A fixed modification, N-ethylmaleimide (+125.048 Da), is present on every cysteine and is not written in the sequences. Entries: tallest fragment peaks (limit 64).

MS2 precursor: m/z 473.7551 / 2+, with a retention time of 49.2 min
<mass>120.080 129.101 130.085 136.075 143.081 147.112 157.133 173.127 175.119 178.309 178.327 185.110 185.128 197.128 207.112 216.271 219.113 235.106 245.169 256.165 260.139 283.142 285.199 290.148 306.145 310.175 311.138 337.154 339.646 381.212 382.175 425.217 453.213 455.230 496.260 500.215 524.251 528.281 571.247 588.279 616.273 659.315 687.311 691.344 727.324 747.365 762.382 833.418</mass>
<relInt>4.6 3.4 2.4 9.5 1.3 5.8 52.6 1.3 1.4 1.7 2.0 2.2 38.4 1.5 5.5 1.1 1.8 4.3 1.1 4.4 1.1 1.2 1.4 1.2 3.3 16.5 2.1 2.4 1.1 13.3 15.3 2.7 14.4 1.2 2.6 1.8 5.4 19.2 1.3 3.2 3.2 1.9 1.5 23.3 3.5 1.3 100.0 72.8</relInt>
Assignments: y1 +K at 147.112 | y2 +Y at 310.175 | y3 +A at 381.212 | y4 +F at 528.281 | y5 +Y at 691.344 | y6 +A at 762.382 | y7 +A at 833.418 | b2 +LA at 185.128 | b3 +A at 256.165 | y1-H2O at 129.101 | y1-NH3 at 130.085 | a2 at 157.133 | AA internal at 143.081 | AY-CO internal at 207.112 | FA internal at 219.113 | AY internal at 235.106 | YF-CO internal at 283.142 | AAY internal at 306.145 | YF internal at 311.138 | AYF internal at 382.175 | AAYF internal at 453.213 | imm(F) at 120.080 | imm(Y) at 136.075
Best match: LAAYFAYK
Confidence: secure
Mods: none | Elemental formula: C48H67N9O11 | Precursor mass error: -0.4 ppm | Explained intensity: 89% | Cleavages seen: 7 of 7 | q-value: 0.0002 | Precursor neutral mass: 945.496 Da | Stretches of unproven order: none

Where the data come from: The study's record names Yarrowia lipolytica and Rhodotorula toruloides. Conditions of this sample: strain: IFO0880; material: cells; method: label-free data-dependent acquisition, Orbitrap Fusion Lumos. Protease used: trypsin. Precursors were fragmented using HCD.